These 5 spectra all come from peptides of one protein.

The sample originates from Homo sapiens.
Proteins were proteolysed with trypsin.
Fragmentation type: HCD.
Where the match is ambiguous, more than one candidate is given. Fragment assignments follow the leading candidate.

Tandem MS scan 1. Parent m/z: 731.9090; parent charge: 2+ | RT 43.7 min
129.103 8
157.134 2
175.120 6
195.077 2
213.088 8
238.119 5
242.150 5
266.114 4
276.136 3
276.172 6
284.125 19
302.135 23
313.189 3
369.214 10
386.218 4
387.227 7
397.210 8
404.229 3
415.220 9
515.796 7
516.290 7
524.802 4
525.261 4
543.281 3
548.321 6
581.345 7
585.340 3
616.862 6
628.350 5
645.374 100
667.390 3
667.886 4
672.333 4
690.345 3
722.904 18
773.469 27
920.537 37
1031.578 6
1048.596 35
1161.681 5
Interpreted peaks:
175.120	y1
213.088	b2-H2O
242.150	int IQ
276.136	int QF
276.172	int FK
284.125	b3-H2O
302.135	b3
313.189	int AIQ
387.227	a4
397.210	b4-H2O
404.229	int QFK
415.220	b4
516.290	y8-NH3^2
524.802	y8^2
543.281	b5
548.321	y4
581.345	y9^2
616.862	y10^2
628.350	y5-NH3
645.374	y5
667.390	y11^2
667.886	y11^2 13C
672.333	b6-H2O
690.345	b6
722.904	precursor-H2O^2
773.469	y6
920.537	y7
1031.578	y8-NH3
1048.596	y8
1161.681	y9
Best hit: ETAIQFKPPLYR
P(correct): 0.99

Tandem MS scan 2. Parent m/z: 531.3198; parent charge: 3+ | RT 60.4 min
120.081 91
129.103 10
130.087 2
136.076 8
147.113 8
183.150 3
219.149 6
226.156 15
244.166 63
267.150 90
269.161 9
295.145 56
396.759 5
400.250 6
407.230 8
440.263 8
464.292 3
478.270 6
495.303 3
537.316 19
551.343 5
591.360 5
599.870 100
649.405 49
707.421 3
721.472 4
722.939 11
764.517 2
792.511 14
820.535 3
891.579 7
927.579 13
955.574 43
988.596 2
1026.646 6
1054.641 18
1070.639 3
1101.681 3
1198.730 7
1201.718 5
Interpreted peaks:
120.081	F immonium
129.103	y1-H2O
130.087	y1-NH3
136.076	Y immonium
147.113	y1
226.156	y2-H2O
244.166	y2
267.150	a2
295.145	b2
400.250	y10^3
407.230	y3
478.270	y4
495.303	int PLQR
551.343	y9^2
599.870	y10^2
649.405	y11^2
721.472	int PLQRLL
722.939	y12^2
988.596	y8
1101.681	y9
1198.730	y10
Best hit: FFVPLQRLLAYPK
P(correct): 0.99

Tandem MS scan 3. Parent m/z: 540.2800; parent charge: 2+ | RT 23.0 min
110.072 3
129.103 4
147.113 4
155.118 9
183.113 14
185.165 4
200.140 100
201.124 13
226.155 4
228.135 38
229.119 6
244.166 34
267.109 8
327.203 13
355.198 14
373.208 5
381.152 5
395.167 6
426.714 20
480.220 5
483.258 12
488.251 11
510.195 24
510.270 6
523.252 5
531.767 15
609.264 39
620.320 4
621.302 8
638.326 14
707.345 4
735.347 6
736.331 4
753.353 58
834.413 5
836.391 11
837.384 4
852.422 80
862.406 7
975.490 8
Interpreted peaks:
110.072	H immonium
129.103	y1-H2O
147.113	y1
200.140	a2
226.155	y2-H2O
228.135	b2
244.166	y2
267.109	int HE
327.203	b3
355.198	y3-H2O
373.208	y3
381.152	int DQH
395.167	int QHE
426.714	y7^2
480.220	int VDQH
483.258	y8^2
510.195	int DQHE
510.270	y4
531.767	precursor-NH3^2
620.320	y5-H2O
621.302	y5-NH3
638.326	y5
707.345	b6
735.347	y6-H2O
736.331	y6-NH3
753.353	y6
834.413	y7-H2O
836.391	b7
852.422	y7
Best hit: NLVDQHEPK
P(correct): 0.99

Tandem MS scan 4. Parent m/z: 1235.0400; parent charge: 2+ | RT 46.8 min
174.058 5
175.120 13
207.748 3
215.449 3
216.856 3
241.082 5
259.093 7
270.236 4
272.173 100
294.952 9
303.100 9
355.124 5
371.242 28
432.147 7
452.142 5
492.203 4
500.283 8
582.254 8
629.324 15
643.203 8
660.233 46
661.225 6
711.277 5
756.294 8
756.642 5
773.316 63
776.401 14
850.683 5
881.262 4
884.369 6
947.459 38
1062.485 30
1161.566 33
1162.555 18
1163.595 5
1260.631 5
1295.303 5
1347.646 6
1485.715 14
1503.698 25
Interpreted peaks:
175.120	y1
241.082	int EE-H2O
259.093	int EE
272.173	y2
371.242	y3
500.283	y4
629.324	y5
776.401	y6
947.459	y8
1062.485	y9
1161.566	y10
1260.631	y11
1347.646	y12
Best hit: M[Oxidation]EENNLQC[Carbamidomethyl]SSVVDGNFEEVPR
P(correct): 0.99

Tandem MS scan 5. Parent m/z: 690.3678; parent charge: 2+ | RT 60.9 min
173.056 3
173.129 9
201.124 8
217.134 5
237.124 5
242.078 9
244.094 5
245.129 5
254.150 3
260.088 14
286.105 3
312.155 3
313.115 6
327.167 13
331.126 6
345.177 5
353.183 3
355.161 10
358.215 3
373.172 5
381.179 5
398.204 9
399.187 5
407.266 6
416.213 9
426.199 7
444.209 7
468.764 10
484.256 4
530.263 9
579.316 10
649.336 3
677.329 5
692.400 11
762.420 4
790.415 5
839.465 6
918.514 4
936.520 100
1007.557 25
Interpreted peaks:
173.056	b2
173.129	int SL-CO
201.124	int SL
217.134	int PF-CO
242.078	b3-H2O
245.129	int PF
260.088	b3
345.177	a4
355.161	b4-H2O
358.215	int PFL
373.172	b4
407.266	y3
416.213	a5
426.199	b5-H2O
444.209	b5
468.764	y8^2
530.263	int PFLGD
579.316	y5
677.329	int PFLGDF
692.400	y6
839.465	y7
918.514	y8-H2O
936.520	y8
1007.557	y9
Best hit: GDSLAPFLGDFLK
P(correct): 0.99

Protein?
Small RNA 2'-O-methyltransferase (HENMT1, Q5T8I9).

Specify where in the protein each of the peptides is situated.
MEENNLQCSSVVDGNFEEVPR (1-21), ETAIQFKPPLYR (22-33), NLVDQHEPK (41-49), GDSLAPFLGDFLK (88-100), FFVPLQRLLAYPK (339-351).

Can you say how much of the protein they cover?
Sequence coverage is 17% (68 of 393 residues).